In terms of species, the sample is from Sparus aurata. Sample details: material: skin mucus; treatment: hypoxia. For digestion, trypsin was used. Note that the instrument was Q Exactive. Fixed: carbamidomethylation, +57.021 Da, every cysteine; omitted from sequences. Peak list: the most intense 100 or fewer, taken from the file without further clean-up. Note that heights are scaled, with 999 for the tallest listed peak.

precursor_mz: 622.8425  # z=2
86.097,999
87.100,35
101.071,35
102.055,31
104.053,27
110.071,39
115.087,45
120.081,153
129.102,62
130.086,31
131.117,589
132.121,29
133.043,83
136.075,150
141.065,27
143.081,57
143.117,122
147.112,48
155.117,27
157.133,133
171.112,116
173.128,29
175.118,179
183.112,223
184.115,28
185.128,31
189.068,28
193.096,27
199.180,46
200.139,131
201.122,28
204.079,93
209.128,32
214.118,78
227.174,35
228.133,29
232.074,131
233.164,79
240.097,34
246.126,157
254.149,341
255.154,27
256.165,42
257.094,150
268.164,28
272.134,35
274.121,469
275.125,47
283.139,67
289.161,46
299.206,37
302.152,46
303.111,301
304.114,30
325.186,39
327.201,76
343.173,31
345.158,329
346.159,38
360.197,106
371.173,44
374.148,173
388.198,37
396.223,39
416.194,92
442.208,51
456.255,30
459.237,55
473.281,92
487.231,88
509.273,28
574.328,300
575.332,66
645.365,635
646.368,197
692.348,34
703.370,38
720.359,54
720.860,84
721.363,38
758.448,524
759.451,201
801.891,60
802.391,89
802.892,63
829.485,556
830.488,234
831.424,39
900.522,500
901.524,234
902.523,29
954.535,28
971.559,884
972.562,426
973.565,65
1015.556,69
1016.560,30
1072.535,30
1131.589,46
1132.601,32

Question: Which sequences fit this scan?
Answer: LCAAALATLANR
Probability: 99%

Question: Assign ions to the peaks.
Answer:
* 175.118 = y1 +R
* 289.161 = y2 +N
* 360.197 = y3 +A
* 473.281 = y4 +L
* 574.328 = y5 +T
* 645.365 = y6 +A
* 758.448 = y7 +L
* 829.485 = y8 +A
* 900.522 = y9 +A
* 971.559 = y10 +A
* 1131.589 = y11 +C
* 274.121 = b2 +LC
* 345.158 = b3 +A
* 416.194 = b4 +A
* 487.231 = b5 +A
* 272.134 = y2-17
* 343.173 = y3-17
* 456.255 = y4-17
* 954.535 = y10-17
* 246.126 = a2
* 388.198 = a4
* 459.237 = a5
* 115.087 = int AA-28
* 143.081 = int AA
* 157.133 = int AL-28
* 185.128 = int AL
* 204.079 = int CA-28
* 214.118 = int AAA
* 232.074 = int CA
* 256.165 = int AAL
* 303.111 = int CAA
* 327.201 = int AAAL
* 374.148 = int CAAA
* 86.097 = immonium L/I
* 133.043 = immonium C(cam)
* 87.100 = immonium L/I iso1
* 275.125 = b2 iso1
* 304.114 = int CAA iso1
* 346.159 = b3 iso1
* 575.332 = y5 iso1
* 646.368 = y6 iso1
* 759.451 = y7 iso1
* 830.488 = y8 iso1
* 901.524 = y9 iso1
* 902.523 = y9 iso2
* 972.562 = y10 iso1
* 973.565 = y10 iso2
* 1132.601 = y11 iso1

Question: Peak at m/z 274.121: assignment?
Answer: m/z 274.121 = b2; the first 2 residues (LC), charge 1+.